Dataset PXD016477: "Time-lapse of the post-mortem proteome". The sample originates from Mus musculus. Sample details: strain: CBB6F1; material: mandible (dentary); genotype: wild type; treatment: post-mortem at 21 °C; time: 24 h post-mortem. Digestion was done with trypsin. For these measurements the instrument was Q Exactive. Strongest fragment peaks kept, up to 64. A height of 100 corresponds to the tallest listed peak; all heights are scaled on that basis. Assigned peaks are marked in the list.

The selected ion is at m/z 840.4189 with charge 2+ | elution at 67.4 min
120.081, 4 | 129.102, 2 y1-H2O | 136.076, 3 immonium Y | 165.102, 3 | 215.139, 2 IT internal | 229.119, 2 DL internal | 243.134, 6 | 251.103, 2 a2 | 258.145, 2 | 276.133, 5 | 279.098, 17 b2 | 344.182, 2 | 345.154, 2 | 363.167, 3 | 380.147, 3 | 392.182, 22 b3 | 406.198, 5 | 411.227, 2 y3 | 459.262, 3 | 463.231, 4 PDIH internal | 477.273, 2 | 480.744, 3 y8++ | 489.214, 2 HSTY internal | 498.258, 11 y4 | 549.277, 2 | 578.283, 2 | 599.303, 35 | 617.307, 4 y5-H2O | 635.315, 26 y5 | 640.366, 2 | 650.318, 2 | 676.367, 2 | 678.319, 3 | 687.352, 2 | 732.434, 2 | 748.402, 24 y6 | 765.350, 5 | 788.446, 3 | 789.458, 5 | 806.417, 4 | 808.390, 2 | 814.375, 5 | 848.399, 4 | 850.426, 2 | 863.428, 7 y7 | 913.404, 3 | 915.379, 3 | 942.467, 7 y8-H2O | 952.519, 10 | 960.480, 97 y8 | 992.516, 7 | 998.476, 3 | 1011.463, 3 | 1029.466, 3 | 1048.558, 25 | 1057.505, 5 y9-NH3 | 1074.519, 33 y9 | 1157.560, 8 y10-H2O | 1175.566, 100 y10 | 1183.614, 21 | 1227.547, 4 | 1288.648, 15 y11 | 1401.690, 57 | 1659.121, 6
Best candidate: YDLITNPDIHSTYK - 0.99
Elemental formula: C76H114N18O25
Mass error: +1.8 ppm
Explained intensity: 60%
Bond coverage: 10 of 13
Taxon: Mus musculus
Measured neutral mass: 1678.823 Da
Peptide ends: one end was not made by the enzyme